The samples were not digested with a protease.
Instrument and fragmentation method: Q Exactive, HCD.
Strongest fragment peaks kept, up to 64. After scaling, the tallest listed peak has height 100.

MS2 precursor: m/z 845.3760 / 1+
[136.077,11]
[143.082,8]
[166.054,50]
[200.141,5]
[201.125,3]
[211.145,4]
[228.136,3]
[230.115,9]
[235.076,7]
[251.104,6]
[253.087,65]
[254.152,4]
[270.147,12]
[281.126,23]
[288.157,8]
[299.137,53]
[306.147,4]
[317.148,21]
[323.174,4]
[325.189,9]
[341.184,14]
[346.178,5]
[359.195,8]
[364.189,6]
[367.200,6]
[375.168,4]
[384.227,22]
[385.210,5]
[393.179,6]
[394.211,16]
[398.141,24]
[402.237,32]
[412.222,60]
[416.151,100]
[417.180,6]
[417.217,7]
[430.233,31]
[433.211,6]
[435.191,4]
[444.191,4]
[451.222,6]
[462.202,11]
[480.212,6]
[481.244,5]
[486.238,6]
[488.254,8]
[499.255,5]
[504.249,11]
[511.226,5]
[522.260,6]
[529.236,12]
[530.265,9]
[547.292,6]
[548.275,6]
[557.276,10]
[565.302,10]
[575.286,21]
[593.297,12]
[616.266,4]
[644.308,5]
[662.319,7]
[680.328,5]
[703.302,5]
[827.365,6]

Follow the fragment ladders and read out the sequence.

The precursor sits at m/z 845.3760 with charge 1+, so the neutral mass is 844.369 Da.

y-ion ladder, read starting at the C-terminus, from H2O plus a proton (19.018):
y1 166.054: +147.036 = M(+15.99)
y2 253.087: +87.033 = S
y3 416.151: +163.064 = Y
y4 529.236: +113.085 = L/I
y5 616.266: +87.030 = S
y6 703.302: +87.036 = S
Final y -> MH+: 142.07 = a gap consistent with A + A

The b ions, taken from the N-terminus, build up from a proton (1.007):
b2 143.082: +142.075 = a gap consistent with A + A
b3 230.115: +87.033 = S
b4 317.148: +87.033 = S
b5 430.233: +113.085 = L/I
b6 593.297: +163.064 = Y
b7 680.328: +87.031 = S
Going from the last b ion to the whole peptide (MH+ minus water): 147.04 = M(+15.99)

Reading, N- to C-terminus: <gap 142.075>SSLYSM(ox) (unresolved stretches are given as masses). Leu and Ile weigh the same, so both are written L.

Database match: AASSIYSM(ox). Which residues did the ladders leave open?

142.075: AA, 142.074 by calculation
The peptide's calculated mass is 844.364 Da.

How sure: 0.99
Matched peaks:
136.08 → imm Y
143.08 → b2
166.05 → y1
201.13 → internal-SI
230.12 → b3
235.08 → y2-H2O
251.10 → internal-YS
253.09 → y2
270.15 → internal-SSI-H2O
288.16 → internal-SSI
299.14 → b4-H2O
317.15 → b4
346.18 → internal-SIY-H2O
359.20 → internal-ASSI
364.19 → internal-SIY
398.14 → y3-H2O
402.24 → a5
412.22 → b5-H2O
416.15 → y3
430.23 → b5
451.22 → internal-SSIY
511.23 → y4-H2O
529.24 → y4
565.30 → a6
575.29 → b6-H2O
593.30 → b6
616.27 → y5
662.32 → b7-H2O
680.33 → b7
703.30 → y6
827.37 → parent-H2O